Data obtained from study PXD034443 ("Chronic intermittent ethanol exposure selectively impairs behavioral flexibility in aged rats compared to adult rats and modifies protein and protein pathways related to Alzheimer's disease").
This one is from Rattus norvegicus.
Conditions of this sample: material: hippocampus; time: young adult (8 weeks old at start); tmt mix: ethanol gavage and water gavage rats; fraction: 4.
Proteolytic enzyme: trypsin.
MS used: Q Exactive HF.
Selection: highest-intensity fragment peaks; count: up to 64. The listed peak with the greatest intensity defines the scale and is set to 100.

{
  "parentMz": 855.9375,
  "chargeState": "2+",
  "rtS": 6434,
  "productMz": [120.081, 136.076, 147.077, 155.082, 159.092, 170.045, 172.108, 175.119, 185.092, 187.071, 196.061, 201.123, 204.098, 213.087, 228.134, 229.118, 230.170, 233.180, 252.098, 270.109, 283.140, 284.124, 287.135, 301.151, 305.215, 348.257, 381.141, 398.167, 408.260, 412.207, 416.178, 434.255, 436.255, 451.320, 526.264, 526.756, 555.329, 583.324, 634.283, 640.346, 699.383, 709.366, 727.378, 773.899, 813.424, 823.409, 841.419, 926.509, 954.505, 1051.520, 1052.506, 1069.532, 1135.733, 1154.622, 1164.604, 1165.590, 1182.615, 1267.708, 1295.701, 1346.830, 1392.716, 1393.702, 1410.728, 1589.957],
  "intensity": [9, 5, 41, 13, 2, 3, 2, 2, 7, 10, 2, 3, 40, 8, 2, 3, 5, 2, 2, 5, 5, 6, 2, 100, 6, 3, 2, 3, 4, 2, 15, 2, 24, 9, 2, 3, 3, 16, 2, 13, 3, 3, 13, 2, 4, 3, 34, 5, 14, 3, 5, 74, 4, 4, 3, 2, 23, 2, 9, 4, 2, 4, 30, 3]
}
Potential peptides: {"[+304.2071]-MFGSNLDLLDPGQ": "99%"}
Modified residues: a TMTpro tag on the N-terminus
Chemical formula: C69[13C]7H120N16[15N]2O24S
Calculated monoisotopic mass: 1709.8619 Da
Precursor mass error: -0.9 ppm
Intensity explained: 90%
Cleavages seen: 12 of 12
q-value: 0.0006
Species: Rattus norvegicus
Neutral mass: 1709.860 Da
Explained peaks: F immonium at 120.081, y1 at 147.077, internal PG at 155.082, internal DP-CO at 185.092, y2-NH3 at 187.071, internal LD-CO at 201.123, y2 at 204.098, internal DP at 213.087, internal NL at 228.134, internal LD at 229.118, internal DPG at 270.109, y3-H2O at 283.140, y3-NH3 at 284.124, y3 at 301.151, intact tag at 305.215, y4-H2O at 398.167, a1 at 408.260, y4 at 416.178, b1 at 436.255, a2 at 555.329, b2 at 583.324, b3 at 640.346, a4 at 699.383, b4-H2O at 709.366, b4 at 727.378, a5 at 813.424, b5-H2O at 823.409, b5 at 841.419, a6 at 926.509, b6 at 954.505, b7-H2O at 1051.520, b7-NH3 at 1052.506, b7 at 1069.532, a8 at 1154.622, b8-H2O at 1164.604, b8-NH3 at 1165.590, b8 at 1182.615, a9 at 1267.708, b9 at 1295.701, b10-H2O at 1392.716, b10-NH3 at 1393.702, b10 at 1410.728